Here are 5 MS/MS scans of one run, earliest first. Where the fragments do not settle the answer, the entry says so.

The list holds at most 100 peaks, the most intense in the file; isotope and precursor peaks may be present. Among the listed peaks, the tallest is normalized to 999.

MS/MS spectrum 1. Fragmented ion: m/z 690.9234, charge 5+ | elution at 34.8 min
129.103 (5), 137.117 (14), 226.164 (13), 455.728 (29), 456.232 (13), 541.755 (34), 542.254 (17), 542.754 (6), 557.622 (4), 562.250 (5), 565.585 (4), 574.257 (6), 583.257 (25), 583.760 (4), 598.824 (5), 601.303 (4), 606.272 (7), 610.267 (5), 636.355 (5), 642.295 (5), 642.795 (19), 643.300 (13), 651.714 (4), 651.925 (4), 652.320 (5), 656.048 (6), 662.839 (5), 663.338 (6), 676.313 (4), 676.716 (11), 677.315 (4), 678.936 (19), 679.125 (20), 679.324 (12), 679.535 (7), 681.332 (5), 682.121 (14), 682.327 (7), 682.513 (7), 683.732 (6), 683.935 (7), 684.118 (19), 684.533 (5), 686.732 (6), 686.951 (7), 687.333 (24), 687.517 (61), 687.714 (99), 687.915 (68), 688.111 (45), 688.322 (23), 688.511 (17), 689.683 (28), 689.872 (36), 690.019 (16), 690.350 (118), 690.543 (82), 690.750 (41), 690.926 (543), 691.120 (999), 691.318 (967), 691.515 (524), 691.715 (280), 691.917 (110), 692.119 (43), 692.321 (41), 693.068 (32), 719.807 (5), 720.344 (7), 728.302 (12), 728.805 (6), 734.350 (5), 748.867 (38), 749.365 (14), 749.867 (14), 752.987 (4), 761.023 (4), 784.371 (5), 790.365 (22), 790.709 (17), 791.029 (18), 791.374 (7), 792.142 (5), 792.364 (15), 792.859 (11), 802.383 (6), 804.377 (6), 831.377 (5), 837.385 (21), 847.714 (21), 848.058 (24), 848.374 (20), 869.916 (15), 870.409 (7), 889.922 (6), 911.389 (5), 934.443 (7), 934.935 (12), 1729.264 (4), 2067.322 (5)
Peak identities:
m/z 662.839: y(11)²⁺
m/z 720.344: y(12)²⁺ +D
m/z 748.867: y(13)²⁺ +G
m/z 869.916: y(15)²⁺ +NQ
m/z 934.443: y(16)²⁺ +E
m/z 790.365: y(20)³⁺
m/z 847.714: y(22)³⁺ +GN[Deamidated]
m/z 455.728: b(7)²⁺
m/z 541.755: b(9)²⁺ +GN[Deamidated]
m/z 606.272: b(10)²⁺ +E
m/z 728.302: b(12)²⁺ +ED
m/z 792.364: b(13)²⁺ +K
m/z 636.355: y(5)-NH3
m/z 804.377: y(14)-NH3²⁺
m/z 719.807: b(12)-NH3²⁺
m/z 848.374: b(14)-NH3²⁺
m/z 687.517: precursor-NH3⁵⁺
m/z 690.926: precursor⁵⁺
m/z 456.232: b(7)²⁺ 13C
m/z 542.254: b(9)²⁺ 13C
m/z 542.754: b(9)²⁺ 13C2
m/z 663.338: y(11)²⁺ 13C
m/z 687.714: precursor-NH3⁵⁺ 13C
m/z 687.915: precursor-NH3⁵⁺ 13C2
m/z 688.111: precursor-NH3⁵⁺ 13C3
m/z 691.120: precursor⁵⁺ 13C
m/z 691.318: precursor⁵⁺ 13C2
m/z 691.515: precursor⁵⁺ 13C3
m/z 728.805: b(12)²⁺ 13C
m/z 749.365: y(13)²⁺ 13C
m/z 749.867: y(13)²⁺ 13C2
m/z 792.859: b(13)²⁺ 13C
Ranking:
1) QRQPREDGN[Deamidated]EEDKENQGDETQGQQPPQRR (confidence 0.75)
2) QRQ[Deamidated]PREDGNEEDKENQGDETQGQQPPQRR (confidence 0.05)

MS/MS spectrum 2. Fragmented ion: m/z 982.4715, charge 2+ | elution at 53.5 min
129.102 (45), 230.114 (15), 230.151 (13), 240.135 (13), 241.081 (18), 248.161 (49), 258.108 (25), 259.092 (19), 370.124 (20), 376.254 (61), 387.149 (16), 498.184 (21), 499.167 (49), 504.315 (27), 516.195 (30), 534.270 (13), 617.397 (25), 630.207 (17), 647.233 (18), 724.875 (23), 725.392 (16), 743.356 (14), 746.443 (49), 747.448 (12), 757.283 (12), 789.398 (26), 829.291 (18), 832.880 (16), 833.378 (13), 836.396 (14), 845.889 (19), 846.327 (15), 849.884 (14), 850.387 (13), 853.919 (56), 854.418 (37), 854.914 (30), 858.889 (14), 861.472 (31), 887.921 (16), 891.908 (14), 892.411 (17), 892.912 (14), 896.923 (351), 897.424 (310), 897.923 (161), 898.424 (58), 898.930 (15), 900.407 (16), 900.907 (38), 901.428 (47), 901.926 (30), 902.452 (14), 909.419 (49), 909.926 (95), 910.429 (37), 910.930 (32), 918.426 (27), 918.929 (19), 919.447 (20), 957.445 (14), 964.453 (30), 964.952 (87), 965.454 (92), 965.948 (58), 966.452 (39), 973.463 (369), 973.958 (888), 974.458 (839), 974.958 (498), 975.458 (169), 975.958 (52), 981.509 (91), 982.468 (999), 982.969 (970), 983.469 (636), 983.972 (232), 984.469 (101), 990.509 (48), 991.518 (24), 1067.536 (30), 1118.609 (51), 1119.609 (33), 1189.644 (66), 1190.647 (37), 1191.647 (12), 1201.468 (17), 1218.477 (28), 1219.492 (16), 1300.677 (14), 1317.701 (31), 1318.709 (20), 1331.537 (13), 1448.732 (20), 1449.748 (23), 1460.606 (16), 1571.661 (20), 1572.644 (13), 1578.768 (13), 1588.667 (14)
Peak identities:
m/z 248.161: y(2) +TK
m/z 376.254: y(3) +K
m/z 504.315: y(4) +Q
m/z 617.397: y(5) +L
m/z 746.443: y(6) +E
m/z 861.472: y(7) +D
m/z 990.509: y(8) +E
m/z 1118.609: y(9) +K
m/z 1189.644: y(10) +A
m/z 1317.701: y(11) +Q
m/z 1448.732: y(12) +M
m/z 724.875: y(12)²⁺
m/z 789.398: y(13)²⁺ +E
m/z 853.919: y(14)²⁺ +E
m/z 918.426: y(15)²⁺ +E
m/z 258.108: b(2) +QE
m/z 387.149: b(3) +E
m/z 516.195: b(4) +E
m/z 647.233: b(5) +M
m/z 846.327: b(7) +QA
m/z 1218.477: b(10) +KED
m/z 1460.606: b(12) +EL
m/z 1588.667: b(13) +Q
m/z 858.889: b(14)²⁺ +K
m/z 909.419: b(15)²⁺ +T
m/z 129.102: y(1)-H2O
m/z 230.151: y(2)-H2O
m/z 1300.677: y(11)-NH3
m/z 909.926: y(15)-NH3²⁺
m/z 241.081: b(2)-NH3
m/z 370.124: b(3)-NH3
m/z 498.184: b(4)-H2O
m/z 499.167: b(4)-NH3
m/z 630.207: b(5)-NH3
m/z 757.283: b(6)-H2O
m/z 829.291: b(7)-NH3
m/z 1201.468: b(10)-NH3
m/z 1571.661: b(13)-NH3
m/z 849.884: b(14)-H2O²⁺
m/z 900.407: b(15)-H2O²⁺
m/z 900.907: b(15)-NH3²⁺
m/z 230.114: a(2)
m/z 973.463: precursor-H2O²⁺
m/z 973.958: precursor-NH3²⁺
m/z 982.468: precursor²⁺
m/z 259.092: internal EE
m/z 747.448: y(6) 13C
m/z 850.387: b(14)-H2O²⁺ 13C
m/z 854.418: y(14)²⁺ 13C
m/z 854.914: y(14)²⁺ 13C2
m/z 910.429: y(15)-NH3²⁺ 13C
m/z 910.930: y(15)-NH3²⁺ 13C2
m/z 918.929: y(15)²⁺ 13C
m/z 974.458: precursor-NH3²⁺ 13C
m/z 974.958: precursor-NH3²⁺ 13C2
m/z 975.458: precursor-NH3²⁺ 13C3
m/z 982.969: precursor²⁺ 13C
m/z 983.469: precursor²⁺ 13C2
m/z 983.972: precursor²⁺ 13C3
m/z 991.518: y(8) 13C
m/z 1119.609: y(9) 13C
m/z 1190.647: y(10) 13C
m/z 1191.647: y(10) 13C2
m/z 1318.709: y(11) 13C
m/z 1449.748: y(12) 13C
Ranking:
1) QEEEMQAKEDELQKTK (confidence 0.99)

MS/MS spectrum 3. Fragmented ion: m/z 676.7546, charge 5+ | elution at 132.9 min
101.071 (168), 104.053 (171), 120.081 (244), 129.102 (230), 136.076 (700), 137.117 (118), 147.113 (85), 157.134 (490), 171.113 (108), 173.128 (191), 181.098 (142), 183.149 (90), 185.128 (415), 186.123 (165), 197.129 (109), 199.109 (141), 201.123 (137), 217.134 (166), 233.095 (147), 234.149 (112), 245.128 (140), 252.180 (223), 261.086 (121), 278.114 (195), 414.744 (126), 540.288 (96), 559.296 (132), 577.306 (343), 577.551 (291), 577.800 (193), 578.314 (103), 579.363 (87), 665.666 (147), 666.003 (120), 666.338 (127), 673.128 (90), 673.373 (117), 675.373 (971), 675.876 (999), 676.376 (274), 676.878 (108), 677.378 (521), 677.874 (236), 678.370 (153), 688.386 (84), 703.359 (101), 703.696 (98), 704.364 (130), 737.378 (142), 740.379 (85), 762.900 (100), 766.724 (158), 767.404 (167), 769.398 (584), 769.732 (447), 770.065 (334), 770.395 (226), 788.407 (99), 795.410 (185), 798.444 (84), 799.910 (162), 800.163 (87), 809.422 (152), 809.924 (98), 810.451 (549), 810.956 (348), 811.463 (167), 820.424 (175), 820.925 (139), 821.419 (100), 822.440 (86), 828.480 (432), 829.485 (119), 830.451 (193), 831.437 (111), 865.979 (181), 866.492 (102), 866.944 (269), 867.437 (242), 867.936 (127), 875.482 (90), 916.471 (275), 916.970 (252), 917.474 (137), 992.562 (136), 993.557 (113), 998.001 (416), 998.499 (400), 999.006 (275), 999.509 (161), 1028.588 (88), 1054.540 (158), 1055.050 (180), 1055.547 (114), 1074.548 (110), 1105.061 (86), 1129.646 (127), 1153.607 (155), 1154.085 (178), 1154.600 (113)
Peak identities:
m/z 147.113: y(1) +K
m/z 234.149: y(2) +S
m/z 809.422: y(13)²⁺
m/z 866.944: y(14)²⁺ +D
m/z 916.471: y(15)²⁺ +V
m/z 998.001: y(16)²⁺ +Y
m/z 665.666: y(16)³⁺
m/z 1054.540: y(17)²⁺ +I
m/z 703.359: y(17)³⁺
m/z 1105.061: y(18)²⁺ +T
m/z 1153.607: y(19)²⁺ +P
m/z 769.398: y(19)³⁺
m/z 185.128: b(2) +AL
m/z 830.451: b(8)
m/z 1074.548: b(10) +PF
m/z 129.102: y(1)-H2O
m/z 577.306: b(11)-H2O²⁺
m/z 577.800: b(11)-NH3²⁺
m/z 157.134: a(2)
m/z 101.071: immonium Q
m/z 104.053: immonium M
m/z 120.081: immonium F
m/z 136.076: immonium Y
m/z 666.003: y(16)³⁺ 13C
m/z 666.338: y(16)³⁺ 13C2
m/z 703.696: y(17)³⁺ 13C
m/z 769.732: y(19)³⁺ 13C
m/z 770.065: y(19)³⁺ 13C2
m/z 770.395: y(19)³⁺ 13C3
m/z 809.924: y(13)²⁺ 13C
m/z 916.970: y(15)²⁺ 13C
m/z 917.474: y(15)²⁺ 13C2
m/z 998.499: y(16)²⁺ 13C
m/z 999.006: y(16)²⁺ 13C2
m/z 999.509: y(16)²⁺ 13C3
m/z 1055.050: y(17)²⁺ 13C
m/z 1055.547: y(17)²⁺ 13C2
Ranking:
1) ALMTVGKEPFPTIYVDSQKENERWNVISK (confidence 0.90)

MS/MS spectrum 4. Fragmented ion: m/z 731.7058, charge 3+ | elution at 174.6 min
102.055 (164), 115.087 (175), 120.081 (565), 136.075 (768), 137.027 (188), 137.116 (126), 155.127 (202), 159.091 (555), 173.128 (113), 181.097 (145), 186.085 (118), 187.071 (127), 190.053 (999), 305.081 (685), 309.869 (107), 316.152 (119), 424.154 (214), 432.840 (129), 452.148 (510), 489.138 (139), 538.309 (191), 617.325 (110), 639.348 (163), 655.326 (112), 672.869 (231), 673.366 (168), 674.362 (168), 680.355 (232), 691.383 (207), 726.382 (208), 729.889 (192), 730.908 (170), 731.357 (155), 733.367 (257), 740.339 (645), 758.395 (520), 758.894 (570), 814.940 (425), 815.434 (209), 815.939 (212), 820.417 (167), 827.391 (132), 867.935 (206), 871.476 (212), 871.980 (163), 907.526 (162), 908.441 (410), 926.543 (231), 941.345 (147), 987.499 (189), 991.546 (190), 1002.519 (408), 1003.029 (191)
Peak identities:
m/z 926.543: y(8)
m/z 672.869: y(12)²⁺
m/z 729.889: y(13)²⁺ +N
m/z 758.395: y(14)²⁺ +G
m/z 814.940: y(15)²⁺ +L
m/z 871.476: y(16)²⁺ +L
m/z 1002.519: y(18)²⁺ +DF
m/z 190.053: b(1) +[Acetyl]-M[Oxidation]
m/z 305.081: b(2) +D
m/z 452.148: b(3) +F
m/z 424.154: a(3)
m/z 186.085: internal GQ
m/z 538.309: internal PVGQR
m/z 102.055: immonium E
m/z 120.081: immonium F
m/z 673.366: y(12)²⁺ 13C
m/z 758.894: y(14)²⁺ 13C
m/z 871.980: y(16)²⁺ 13C
m/z 1003.029: y(18)²⁺ 13C
Ranking:
1) [Acetyl]-M[Oxidation]DFLLGNPFSSPVGQRIEK (confidence 0.90)

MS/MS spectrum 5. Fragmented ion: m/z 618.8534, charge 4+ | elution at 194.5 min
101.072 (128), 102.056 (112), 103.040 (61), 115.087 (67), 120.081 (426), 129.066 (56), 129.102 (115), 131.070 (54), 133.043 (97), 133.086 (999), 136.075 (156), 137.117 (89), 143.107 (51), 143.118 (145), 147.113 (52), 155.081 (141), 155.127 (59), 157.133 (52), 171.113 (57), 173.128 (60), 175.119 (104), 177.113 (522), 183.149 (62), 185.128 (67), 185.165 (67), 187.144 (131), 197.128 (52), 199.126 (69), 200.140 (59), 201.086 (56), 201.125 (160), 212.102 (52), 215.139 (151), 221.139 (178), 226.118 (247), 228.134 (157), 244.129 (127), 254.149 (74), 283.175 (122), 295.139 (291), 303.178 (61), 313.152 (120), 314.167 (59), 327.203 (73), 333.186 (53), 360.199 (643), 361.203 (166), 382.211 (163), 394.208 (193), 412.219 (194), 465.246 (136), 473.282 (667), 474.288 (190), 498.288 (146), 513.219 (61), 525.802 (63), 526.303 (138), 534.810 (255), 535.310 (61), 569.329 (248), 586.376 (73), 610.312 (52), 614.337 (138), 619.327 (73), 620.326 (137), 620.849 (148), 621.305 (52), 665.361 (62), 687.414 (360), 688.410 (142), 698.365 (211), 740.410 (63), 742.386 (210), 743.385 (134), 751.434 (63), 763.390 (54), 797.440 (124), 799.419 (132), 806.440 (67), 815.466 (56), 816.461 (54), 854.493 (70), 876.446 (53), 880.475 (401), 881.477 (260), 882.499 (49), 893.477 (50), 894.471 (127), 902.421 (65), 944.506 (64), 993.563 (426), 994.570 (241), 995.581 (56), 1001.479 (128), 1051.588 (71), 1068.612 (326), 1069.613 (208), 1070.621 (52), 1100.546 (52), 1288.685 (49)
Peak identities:
m/z 175.119: y(1) +R
m/z 303.178: y(3) +AG
m/z 360.199: y(4) +G
m/z 473.282: y(5) +L
m/z 586.376: y(6) +L
m/z 687.414: y(7) +T
m/z 815.466: y(8) +Q
m/z 1068.612: y(11) +PGV
m/z 534.810: y(11)²⁺
m/z 740.410: y(15)²⁺
m/z 171.113: b(2) +LG
m/z 751.434: b(7)
m/z 880.475: b(8) +E
m/z 993.563: b(9) +I
m/z 1051.588: y(11)-NH3
m/z 525.802: y(11)-H2O²⁺
m/z 526.303: y(11)-NH3²⁺
m/z 1288.685: b(12)-NH3
m/z 143.118: a(2)
m/z 254.149: internal VPG
m/z 295.139: internal PQS-H2O
m/z 313.152: internal PQS
m/z 382.211: internal PGVQ
m/z 412.219: internal PQSV
m/z 101.072: immonium Q
m/z 102.056: immonium E
m/z 361.203: y(4) 13C
m/z 474.288: y(5) 13C
m/z 535.310: y(11)²⁺ 13C
m/z 881.477: b(8) 13C
m/z 994.570: b(9) 13C
m/z 995.581: b(9) 13C2
m/z 1069.613: y(11) 13C
m/z 1070.621: y(11) 13C2
Ranking:
1) LGPLLEQEIPQSVPGVQTLLGAGR (confidence 0.99)

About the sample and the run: The sample originates from Homo sapiens. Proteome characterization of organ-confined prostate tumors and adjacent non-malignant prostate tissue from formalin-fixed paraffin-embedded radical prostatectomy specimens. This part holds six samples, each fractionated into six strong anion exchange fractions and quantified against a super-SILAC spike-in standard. Experimental condition: material: prostate tissue, FFPE radical prostatectomy; extract: whole cell protein extract, FASP digest; method: super-SILAC spike-in, SAX fractionation, Q Exactive. Peptides were generated by digestion with trypsin. Fragmentation technique: HCD.